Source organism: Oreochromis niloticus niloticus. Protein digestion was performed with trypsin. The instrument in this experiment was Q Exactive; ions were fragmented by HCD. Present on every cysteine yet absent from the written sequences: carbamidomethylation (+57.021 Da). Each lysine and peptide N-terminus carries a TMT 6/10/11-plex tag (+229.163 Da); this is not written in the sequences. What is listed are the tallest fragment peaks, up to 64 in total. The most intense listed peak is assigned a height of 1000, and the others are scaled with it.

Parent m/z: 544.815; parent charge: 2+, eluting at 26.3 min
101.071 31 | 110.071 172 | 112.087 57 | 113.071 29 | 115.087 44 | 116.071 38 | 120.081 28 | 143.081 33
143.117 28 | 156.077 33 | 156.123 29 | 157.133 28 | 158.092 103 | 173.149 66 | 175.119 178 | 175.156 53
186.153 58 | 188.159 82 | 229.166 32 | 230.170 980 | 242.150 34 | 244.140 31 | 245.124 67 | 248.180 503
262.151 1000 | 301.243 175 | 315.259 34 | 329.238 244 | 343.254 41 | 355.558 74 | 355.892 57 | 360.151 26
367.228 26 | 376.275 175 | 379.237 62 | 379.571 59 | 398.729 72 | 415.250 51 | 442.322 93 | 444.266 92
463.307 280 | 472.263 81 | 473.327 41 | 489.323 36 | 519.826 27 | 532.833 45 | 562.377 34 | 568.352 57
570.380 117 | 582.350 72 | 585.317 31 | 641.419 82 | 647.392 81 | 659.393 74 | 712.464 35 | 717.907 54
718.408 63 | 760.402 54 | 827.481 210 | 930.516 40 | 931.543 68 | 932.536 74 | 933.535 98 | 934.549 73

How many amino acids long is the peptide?
Peptide length = 8 residues.

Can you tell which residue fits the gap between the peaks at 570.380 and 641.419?
The interval measures 71.039 and matches alanine (A), residue mass 71.037.

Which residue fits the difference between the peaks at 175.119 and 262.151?
Gap: 87.032 | Match: serine (S) | Residue mass: 87.032

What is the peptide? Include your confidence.
VIQAADSR
Certainty: 99%

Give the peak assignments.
[(175.119, "y1+"), (262.151, "y2+"), (329.238, "b1+"), (442.322, "b2+"), (570.380, "b3+"), (641.419, "b4+"), (827.481, "b6+"), (158.092, "y1-NH3+"), (244.140, "y2-H2O+"), (245.124, "y2-NH3+"), (360.151, "y3-NH3+"), (301.243, "a1+"), (101.071, "immonium Q"), (112.087, "immonium R-NH3"), (230.170, "tag ion")]

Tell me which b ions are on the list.
b1, b2, b3, b4 and b6.

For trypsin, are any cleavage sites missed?
None were missed.